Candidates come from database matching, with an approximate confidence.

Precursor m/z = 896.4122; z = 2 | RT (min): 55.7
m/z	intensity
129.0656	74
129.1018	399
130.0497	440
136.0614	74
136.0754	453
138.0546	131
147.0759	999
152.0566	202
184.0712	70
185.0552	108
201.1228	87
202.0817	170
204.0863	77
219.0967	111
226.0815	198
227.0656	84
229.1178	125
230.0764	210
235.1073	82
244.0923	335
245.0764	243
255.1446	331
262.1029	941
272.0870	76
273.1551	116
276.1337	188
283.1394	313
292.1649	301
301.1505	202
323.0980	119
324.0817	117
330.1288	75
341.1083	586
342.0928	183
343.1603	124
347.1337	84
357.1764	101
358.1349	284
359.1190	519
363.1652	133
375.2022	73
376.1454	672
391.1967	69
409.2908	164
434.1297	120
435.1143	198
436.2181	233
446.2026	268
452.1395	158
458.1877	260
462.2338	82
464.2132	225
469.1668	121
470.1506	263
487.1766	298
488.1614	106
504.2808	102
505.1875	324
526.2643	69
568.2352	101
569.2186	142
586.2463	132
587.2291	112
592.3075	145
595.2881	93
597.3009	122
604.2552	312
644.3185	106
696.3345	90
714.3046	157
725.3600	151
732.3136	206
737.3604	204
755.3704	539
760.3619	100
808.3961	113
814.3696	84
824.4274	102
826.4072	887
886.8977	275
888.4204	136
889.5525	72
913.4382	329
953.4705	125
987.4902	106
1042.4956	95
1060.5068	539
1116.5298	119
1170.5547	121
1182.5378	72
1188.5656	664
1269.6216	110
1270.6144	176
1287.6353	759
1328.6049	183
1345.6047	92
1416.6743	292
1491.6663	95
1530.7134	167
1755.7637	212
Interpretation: GGSVYKYASFQVENDQ (very high)
Mods: none | Molecular formula: C79H114N20O28 | Theoretical neutral mass: 1790.8111 Da | Backbone bonds with an ion: 13 of 15 | Source protein: Protein transport protein Sec24C (SEC24C, P53992) | Location: 717-732 | Protein's organism: Homo sapiens | Order not shown by the fragments: G1-S3
Peak assignments: y1-H2O at 129.0656 | y1-NH3 at 130.0497 | immonium Y at 136.0754 | y1 at 147.0759 | b3-H2O at 184.0712 | int VE-CO at 201.1228 | b3 at 202.0817 | int VE at 229.1178 | int ND at 230.0764 | int YA at 235.1073 | y2-H2O at 244.0923 | y2-NH3 at 245.0764 | y2 at 262.1029 | a4 at 273.1551 | int FQ at 276.1337 | b4-H2O at 283.1394 | int YK at 292.1649 | b4 at 301.1505 | int VEN at 343.1603 | int QVE at 357.1764 | y3-H2O at 358.1349 | y3-NH3 at 359.1190 | int SFQ at 363.1652 | int FQV at 375.2022 | y3 at 376.1454 | a5 at 436.2181 | b5-H2O at 446.2026 | int VEND at 458.1877 | int SFQV at 462.2338 | b5 at 464.2132 | y4-H2O at 487.1766 | y4-NH3 at 488.1614 | y4 at 505.1875 | int YKYA at 526.2643 | y5-H2O at 586.2463 | y5-NH3 at 587.2291 | b6 at 592.3075 | y5 at 604.2552 | b12 2+ at 644.3185 | y6-H2O at 714.3046 | y6 at 732.3136 | b7-H2O at 737.3604 | b7 at 755.3704 | b8-H2O at 808.3961 | b15-H2O 2+ at 814.3696 | b8 at 826.4072 | b9 at 913.4382 | b10-H2O at 1042.4956 | b10 at 1060.5068 | b11-H2O at 1170.5547 | b11 at 1188.5656 | b12-H2O at 1269.6216 | b12-NH3 at 1270.6144 | b12 at 1287.6353 | y11 at 1328.6049 | b13 at 1416.6743 | y12 at 1491.6663 | b14 at 1530.7134

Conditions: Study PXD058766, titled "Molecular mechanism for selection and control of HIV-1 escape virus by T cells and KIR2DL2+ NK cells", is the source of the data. Species listed for the study: Homo sapiens and Human immunodeficiency virus 1. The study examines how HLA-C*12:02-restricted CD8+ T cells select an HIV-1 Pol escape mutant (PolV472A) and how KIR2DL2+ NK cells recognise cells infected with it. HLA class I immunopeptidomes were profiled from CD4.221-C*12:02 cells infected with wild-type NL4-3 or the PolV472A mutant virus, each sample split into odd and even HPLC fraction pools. The sample: strain: CD4.221-C*12:02; material: B lymphoblastoid cells; treatment: HIV-1 NL4-3 infection; genotype: virus wild type; time: 3 days post infection; extract: HLA class I peptides (W6/32 immunoprecipitation); fraction: odd fraction pool. Take into account that no protease digestion was applied to these peptides. The instrument used was Q Exactive HF.